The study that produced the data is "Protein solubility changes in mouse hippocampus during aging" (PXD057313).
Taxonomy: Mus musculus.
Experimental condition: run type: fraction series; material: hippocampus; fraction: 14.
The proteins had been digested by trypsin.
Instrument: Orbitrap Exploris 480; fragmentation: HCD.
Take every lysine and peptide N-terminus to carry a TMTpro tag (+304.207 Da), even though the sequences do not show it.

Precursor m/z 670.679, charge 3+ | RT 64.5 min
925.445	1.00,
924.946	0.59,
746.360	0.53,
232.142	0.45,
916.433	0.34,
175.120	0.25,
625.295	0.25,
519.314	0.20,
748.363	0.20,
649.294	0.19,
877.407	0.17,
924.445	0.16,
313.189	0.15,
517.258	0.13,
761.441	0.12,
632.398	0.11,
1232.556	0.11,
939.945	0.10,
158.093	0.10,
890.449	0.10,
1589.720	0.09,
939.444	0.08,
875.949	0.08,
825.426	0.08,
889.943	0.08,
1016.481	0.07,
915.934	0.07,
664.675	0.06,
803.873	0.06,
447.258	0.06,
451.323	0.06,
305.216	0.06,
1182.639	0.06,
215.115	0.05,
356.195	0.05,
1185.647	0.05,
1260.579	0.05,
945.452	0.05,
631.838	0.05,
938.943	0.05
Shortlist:
1. VDLESEREVSSNEGR, confident, 99%
Modifications: only the fixed ones; Formula: C75[13C]7H137N23[15N]2O33; Matched intensity: 54%; Backbone bonds with an ion: 11 of 14; Precursor neutral mass: 2009.015 Da
Marked peaks:
158.093	y1-NH3
175.120	y1
215.115	y2-NH3
232.142	y2
305.216	whole tag
517.258	y9++
519.314	b2
625.295	y11++
631.838	b8++
632.398	b3
649.294	y6
664.675	precursor-H2O+++
746.360	y13++
748.363	y7
761.441	b4
803.873	y14++
825.426	b12++
877.407	y8
889.943	b13++
890.449	b13++ isotope
1016.481	y9-NH3
1232.556	y11-NH3
1589.720	y14-NH3